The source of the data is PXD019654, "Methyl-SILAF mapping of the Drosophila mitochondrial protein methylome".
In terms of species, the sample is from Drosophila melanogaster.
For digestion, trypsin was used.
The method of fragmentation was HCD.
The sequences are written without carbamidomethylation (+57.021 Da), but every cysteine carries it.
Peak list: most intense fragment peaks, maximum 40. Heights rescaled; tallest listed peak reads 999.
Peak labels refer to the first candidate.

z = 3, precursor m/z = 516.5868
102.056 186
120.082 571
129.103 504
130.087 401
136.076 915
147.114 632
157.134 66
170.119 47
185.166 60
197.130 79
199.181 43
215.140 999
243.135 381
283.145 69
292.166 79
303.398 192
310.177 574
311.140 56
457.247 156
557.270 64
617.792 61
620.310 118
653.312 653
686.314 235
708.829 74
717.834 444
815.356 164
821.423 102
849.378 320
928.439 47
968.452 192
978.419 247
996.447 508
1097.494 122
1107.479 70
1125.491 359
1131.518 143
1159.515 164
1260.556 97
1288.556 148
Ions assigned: 147.114: y1 | 310.177: y2 | 457.247: y3 | 620.310: y4 | 617.792: y9++ | 653.312: y10++ | 717.834: y11++ | 243.135: b2 | 928.439: b8 | 129.103: y1-H2O | 130.087: y1-NH3 | 292.166: y2-H2O | 708.829: y11-H2O++ | 215.140: a2 | 283.145: int YF-CO | 311.140: int YF | 102.056: imm. E | 120.082: imm. F | 136.076: imm. Y
First choice: LEAAREEEYFYK (0.99)
Modifications: none
Precursor error: +5.3 ppm
Explained intensity: 67%
Backbone bonds with an ion: 7 of 11
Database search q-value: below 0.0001
Precursor neutral mass: 1546.739 Da
Order not fixed by the main ion series: A4-E8